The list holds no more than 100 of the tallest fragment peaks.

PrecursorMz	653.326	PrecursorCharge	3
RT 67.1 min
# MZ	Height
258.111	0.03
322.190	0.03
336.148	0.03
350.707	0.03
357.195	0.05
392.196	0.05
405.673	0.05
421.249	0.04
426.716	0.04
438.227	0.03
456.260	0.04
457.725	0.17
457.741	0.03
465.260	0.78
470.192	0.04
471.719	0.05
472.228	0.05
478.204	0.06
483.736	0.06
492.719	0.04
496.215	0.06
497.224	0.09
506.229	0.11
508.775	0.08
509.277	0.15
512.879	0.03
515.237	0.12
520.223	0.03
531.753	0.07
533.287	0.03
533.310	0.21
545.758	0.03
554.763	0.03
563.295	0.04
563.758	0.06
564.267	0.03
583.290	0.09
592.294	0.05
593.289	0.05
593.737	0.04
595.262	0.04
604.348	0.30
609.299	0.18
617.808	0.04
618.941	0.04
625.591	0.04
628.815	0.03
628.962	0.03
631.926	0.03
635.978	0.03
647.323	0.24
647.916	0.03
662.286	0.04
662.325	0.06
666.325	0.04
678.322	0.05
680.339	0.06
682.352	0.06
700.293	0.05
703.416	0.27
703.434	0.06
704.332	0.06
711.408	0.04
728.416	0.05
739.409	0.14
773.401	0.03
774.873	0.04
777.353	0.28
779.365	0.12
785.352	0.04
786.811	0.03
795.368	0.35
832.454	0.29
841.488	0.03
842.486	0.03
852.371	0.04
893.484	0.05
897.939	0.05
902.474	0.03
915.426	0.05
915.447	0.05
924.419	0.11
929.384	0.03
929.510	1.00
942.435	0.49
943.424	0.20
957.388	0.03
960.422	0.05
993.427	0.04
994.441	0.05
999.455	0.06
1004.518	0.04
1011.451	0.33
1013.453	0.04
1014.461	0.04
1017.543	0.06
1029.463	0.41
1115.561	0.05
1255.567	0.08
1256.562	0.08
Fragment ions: {"y8": 929.510, "y8^2": 465.260, "b8": 942.435, "b9": 1029.463, "b7": 795.368, "b9-H2O": 1011.451, "y5": 604.348, "y7": 832.454, "b7-H2O": 777.353, "y6": 703.416, "precursor-H2O^3": 647.323, "y4": 533.310, "b5": 609.299, "b9^2": 515.237, "b8-H2O": 924.419, "b9-H2O^2": 506.229, "internal-PEVAW": 583.290, "b11 iso1": 1256.562, "y9^2": 508.775, "b11": 1255.567, "b10^2": 563.758, "b6": 680.339, "b4-H2O": 478.204, "b4": 496.215, "b6-H2O": 662.325, "b13-H2O^2": 704.332, "b8^2": 471.719, "internal-VAW": 357.195, "y8-H2O^2": 456.260, "internal-HIA": 322.190, "b10-H2O^2": 554.763, "b2": 258.111}
Plausible peptides:
1. EQTHIADFSPEVAWVTK	99%
PTMs: none; Formula: C89H132N22O28; Calculated monoisotopic mass: 1956.9581 Da; Share of listed intensity explained: 65%; Cleavages seen: 11 of 16; Order not shown by the fragments: E1-Q2, T3-H4, W14-K17

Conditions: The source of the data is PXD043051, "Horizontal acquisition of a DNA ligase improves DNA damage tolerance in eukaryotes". organism=Adineta vaga. Sample conditions: material: whole animal soluble protein extract. Proteins were subjected to digestion with trypsin. Run on timsTOF Pro.